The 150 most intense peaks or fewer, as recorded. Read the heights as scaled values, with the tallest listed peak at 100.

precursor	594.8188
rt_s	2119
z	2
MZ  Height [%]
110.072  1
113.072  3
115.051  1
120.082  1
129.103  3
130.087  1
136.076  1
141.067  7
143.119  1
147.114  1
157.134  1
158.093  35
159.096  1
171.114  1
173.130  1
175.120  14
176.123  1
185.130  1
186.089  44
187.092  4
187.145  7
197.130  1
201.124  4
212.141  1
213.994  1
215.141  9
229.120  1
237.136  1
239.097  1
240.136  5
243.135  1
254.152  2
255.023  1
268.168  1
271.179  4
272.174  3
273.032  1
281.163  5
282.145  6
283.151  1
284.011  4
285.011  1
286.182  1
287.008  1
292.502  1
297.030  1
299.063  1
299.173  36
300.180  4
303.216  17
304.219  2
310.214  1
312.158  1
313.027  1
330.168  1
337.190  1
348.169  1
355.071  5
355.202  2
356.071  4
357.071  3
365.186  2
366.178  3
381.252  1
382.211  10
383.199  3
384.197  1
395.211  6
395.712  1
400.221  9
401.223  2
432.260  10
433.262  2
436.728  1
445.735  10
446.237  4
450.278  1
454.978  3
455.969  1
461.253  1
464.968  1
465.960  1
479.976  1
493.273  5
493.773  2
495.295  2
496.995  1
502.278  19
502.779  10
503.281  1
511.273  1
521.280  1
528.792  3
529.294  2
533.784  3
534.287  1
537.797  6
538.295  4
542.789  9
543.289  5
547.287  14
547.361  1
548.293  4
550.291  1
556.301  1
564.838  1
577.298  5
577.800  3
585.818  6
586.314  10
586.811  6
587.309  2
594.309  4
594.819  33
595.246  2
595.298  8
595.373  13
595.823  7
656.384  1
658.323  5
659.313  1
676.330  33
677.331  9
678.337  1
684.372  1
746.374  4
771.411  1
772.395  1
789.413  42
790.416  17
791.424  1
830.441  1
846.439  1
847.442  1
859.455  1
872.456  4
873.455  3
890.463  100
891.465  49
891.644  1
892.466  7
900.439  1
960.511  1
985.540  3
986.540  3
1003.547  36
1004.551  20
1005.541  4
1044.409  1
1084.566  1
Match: NALTLEDEKR
Probability correct: 99%
Next best: n/a
PTMs: none | Mass error: +7.1 ppm | Intensity explained: 79% | Source protein: VPS35 endosomal protein-sorting factor-like (VPS35L, Q7Z3J2) | Location: 622-631 | Species: Homo sapiens | Measured neutral mass: 1187.623 Da | Order not shown by the fragments: none
Assignments:
* 157.134 = int(AL-28)
* 158.093 = a2
* 159.096 = a2 isotope
* 175.120 = y1
* 176.123 = y1 isotope
* 185.130 = int(AL)
* 186.089 = b2
* 187.092 = b2 isotope
* 187.145 = int(LT-28)
* 197.130 = int(LT-18)
* 215.141 = int(LT)
* 243.135 = int(LE)
* 271.179 = a3
* 281.163 = b3-18
* 282.145 = b3-17
* 283.151 = b3-17 isotope
* 299.173 = b3
* 300.180 = b3 isotope
* 303.216 = y2
* 304.219 = y2 isotope
* 382.211 = b4-18
* 383.199 = b4-17
* 395.211 = y6(2+)
* 395.712 = y6(2+) isotope
* 400.221 = b4
* 401.223 = b4 isotope
* 432.260 = y3
* 433.262 = y3 isotope
* 436.728 = y7-18(2+)
* 445.735 = y7(2+)
* 446.237 = y7(2+) isotope
* 493.273 = y8-18(2+)
* 493.773 = y8-18(2+) isotope
* 495.295 = b5-18
* 502.278 = y8(2+)
* 502.779 = y8(2+) isotope
* 503.281 = y8(2+) 2nd isotope
* 528.792 = y9-18(2+)
* 529.294 = y9-18(2+) isotope
* 537.797 = y9(2+)
* 538.295 = y9(2+) isotope
* 547.287 = y4
* 548.293 = y4 isotope
* 585.818 = prec-18(2+)
* 594.819 = prec(2+)
* 658.323 = y5-18
* 676.330 = y5
* 677.331 = y5 isotope
* 678.337 = y5 2nd isotope
* 771.411 = y6-18
* 772.395 = y6-17
* 789.413 = y6
* 790.416 = y6 isotope
* 791.424 = y6 2nd isotope
* 872.456 = y7-18
* 873.455 = y7-18 isotope
* 890.463 = y7
* 891.465 = y7 isotope
* 892.466 = y7 2nd isotope
* 985.540 = y8-18
* 986.540 = y8-18 isotope
* 1003.547 = y8
* 1004.551 = y8 isotope

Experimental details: This one is from Homo sapiens. Which fragmentation method? HCD.